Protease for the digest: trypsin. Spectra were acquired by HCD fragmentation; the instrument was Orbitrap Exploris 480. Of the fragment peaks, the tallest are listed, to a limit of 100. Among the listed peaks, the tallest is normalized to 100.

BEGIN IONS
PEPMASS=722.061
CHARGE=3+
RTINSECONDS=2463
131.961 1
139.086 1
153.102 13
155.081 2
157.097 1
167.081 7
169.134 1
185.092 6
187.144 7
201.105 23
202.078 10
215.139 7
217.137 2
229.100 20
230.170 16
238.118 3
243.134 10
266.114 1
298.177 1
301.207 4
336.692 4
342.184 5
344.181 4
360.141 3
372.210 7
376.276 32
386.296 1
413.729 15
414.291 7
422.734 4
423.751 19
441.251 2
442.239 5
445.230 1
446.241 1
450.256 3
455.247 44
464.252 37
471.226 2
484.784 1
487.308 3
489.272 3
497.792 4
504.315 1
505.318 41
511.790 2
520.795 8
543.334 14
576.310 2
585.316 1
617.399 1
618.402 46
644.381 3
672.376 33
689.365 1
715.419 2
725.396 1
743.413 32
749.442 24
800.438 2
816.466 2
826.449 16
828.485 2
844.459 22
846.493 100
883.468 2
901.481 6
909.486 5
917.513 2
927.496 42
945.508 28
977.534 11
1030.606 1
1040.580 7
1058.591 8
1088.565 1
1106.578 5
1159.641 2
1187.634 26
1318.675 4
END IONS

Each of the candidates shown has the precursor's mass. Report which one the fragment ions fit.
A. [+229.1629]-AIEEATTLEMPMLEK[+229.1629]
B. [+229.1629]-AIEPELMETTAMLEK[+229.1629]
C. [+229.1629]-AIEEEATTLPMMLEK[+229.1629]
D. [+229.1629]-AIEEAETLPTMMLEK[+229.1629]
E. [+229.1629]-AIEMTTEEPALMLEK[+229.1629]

Answer A: [+229.1629]-AIEEATTLEMPMLEK[+229.1629]. How many b and y ions match? 19 for A, 9 for B, 11 for C, 9 for D and 9 for E.

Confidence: secure
Fragment ions: int. TL-CO = 187.14 | int. MP-CO = 201.11 | int. TL = 215.14 | int. MP = 229.10 | cleaved tag = 230.17 | int. IE = 243.13 | b1 = 301.21 | int. PML = 342.18 | int. TLE = 344.18 | int. MPM = 360.14 | y1 = 376.28 | a2 = 386.30 | b2 = 414.29 | y5^2+ = 423.75 | int. TTLE = 445.23 | int. LEMP = 471.23 | y2-H2O = 487.31 | y6^2+ = 489.27 | y2 = 505.32 | b3 = 543.33 | y3 = 618.40 | a4 = 644.38 | b4 = 672.38 | a5 = 715.42 | b5-H2O = 725.40 | b5 = 743.41 | y4 = 749.44 | a6 = 816.47 | b6-H2O = 826.45 | y5-H2O = 828.49 | b6 = 844.46 | y5 = 846.49 | a7 = 917.51 | b7-H2O = 927.50 | b7 = 945.51 | y6 = 977.53 | b8-H2O = 1040.58 | b8 = 1058.59 | y7-H2O = 1088.57 | y7 = 1106.58 | a9 = 1159.64 | b9 = 1187.63 | b10 = 1318.68